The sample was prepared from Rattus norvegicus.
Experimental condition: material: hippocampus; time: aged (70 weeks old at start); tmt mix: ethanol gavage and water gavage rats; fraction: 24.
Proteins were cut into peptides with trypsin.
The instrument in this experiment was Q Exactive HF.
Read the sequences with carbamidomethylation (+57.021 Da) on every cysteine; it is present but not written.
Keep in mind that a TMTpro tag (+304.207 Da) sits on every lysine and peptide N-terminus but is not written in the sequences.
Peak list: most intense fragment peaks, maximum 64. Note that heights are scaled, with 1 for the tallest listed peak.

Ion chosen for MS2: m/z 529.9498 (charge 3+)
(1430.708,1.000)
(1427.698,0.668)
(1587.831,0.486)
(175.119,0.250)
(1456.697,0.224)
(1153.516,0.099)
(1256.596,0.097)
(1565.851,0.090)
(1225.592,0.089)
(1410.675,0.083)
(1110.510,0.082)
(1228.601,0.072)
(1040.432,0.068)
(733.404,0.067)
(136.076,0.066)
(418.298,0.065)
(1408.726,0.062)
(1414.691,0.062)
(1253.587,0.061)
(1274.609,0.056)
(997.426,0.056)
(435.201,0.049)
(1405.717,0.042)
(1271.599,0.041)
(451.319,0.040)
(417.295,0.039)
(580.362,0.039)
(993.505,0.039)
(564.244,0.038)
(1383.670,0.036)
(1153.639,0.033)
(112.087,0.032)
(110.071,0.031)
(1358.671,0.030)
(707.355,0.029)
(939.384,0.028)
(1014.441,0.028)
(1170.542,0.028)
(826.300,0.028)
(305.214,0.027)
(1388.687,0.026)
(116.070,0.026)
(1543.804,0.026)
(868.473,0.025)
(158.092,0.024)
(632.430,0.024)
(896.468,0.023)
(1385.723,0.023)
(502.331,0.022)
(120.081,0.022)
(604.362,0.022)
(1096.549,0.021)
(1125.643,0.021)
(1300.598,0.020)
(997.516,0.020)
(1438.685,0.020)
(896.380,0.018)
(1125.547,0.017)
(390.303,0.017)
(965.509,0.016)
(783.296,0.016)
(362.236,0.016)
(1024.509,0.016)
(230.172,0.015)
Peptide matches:
1) IITLQEEMER and a sodium ion in place of a proton (+21.982 Da), position not fixed by the fragments 0.90
Protein: Protein RUFY3 (Rufy3, Q5FVJ0) | Residues: 306-315 | Protein's organism: Rattus norvegicus | Precursor neutral mass: 1586.828 Da
Fragment ions:
175.119: y1+
435.201: y3+
564.244: y4+
1170.542: y9+
418.298: b1+
632.430: b3+
1153.639: b7+
158.092: y1-NH3+
826.300: y6-NH3+
939.384: y7-NH3+
1040.432: y8-NH3+
1153.516: y9-NH3+
390.303: a1+
1125.643: a7+
1587.831: precursor+
112.087: imm. R-NH3
305.214: whole tag